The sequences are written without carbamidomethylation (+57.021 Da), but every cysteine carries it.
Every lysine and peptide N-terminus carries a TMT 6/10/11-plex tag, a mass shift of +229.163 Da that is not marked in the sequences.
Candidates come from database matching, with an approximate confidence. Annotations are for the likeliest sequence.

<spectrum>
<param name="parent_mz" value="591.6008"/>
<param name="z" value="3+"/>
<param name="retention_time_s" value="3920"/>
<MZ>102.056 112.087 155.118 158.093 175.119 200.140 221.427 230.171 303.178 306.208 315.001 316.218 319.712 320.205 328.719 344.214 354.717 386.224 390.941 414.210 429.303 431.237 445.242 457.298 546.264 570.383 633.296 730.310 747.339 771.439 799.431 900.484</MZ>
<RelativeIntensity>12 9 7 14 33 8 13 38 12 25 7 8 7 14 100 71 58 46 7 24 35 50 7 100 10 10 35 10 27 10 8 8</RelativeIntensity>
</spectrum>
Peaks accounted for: y1 +R 175.119 | y3 +GA 303.178 | y4 +Q 431.237 | y5 +D 546.264 | y6 +S 633.296 | y7 +N 747.339 | b1 +N 344.214 | b2 +L 457.298 | b3 +L 570.383 | y1-NH3 158.093 | y4-NH3 414.210 | y7-NH3 730.310 | b5-H3PO4 799.431 | a1 316.218 | a2 429.303 | immonium E 102.056 | immonium R-NH3 112.087 | tag ion 230.171
Likeliest peptide: NLLS[Phospho]CENSDQGAR (confident)
Modifications: phosphorylation on S4 | Precursor mass error: +2.4 ppm | Intensity explained: 61% | Backbone bonds with an ion: 9 of 12 | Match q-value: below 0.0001 | From protein: Glutamate decarboxylase 1 (Gad1, P48318) | Protein's organism: Mus musculus | Precursor neutral mass: 1771.781 Da

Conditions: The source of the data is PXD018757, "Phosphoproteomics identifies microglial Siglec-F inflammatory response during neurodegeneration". Origin (species): Mus musculus. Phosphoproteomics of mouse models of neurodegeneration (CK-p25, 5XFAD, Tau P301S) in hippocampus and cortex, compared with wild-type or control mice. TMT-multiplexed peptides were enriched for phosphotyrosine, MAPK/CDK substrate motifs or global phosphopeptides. The sample: method: TMT labelled, phosphopeptide enrichment, LC-MS/MS. The protease here was trypsin. Fragmentation mode: HCD.